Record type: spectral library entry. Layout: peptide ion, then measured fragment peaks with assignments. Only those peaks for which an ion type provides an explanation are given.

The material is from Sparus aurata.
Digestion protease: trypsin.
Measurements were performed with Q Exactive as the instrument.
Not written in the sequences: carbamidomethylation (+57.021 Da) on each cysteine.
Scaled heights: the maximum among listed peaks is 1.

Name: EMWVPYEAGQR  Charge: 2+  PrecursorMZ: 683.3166
```text
102.055 [0.02] a1
159.091 [0.54] imm. W
175.119 [0.03] y1
233.095 [0.08] a2
243.079 [0.03] b2-H2O
261.090 [0.16] b2
318.126 [0.02] internal-MW
360.199 [0.02] y3
390.164 [0.03] internal-PYE
410.700 [0.06] y7++
429.157 [0.11] b3-H2O
431.235 [0.12] y4
447.169 [0.11] b3
546.236 [0.03] b4
723.340 [0.07] y6
820.393 [1.00] y7
919.458 [0.10] y8
1105.539 [0.04] y9
```
Estimated probability: 99%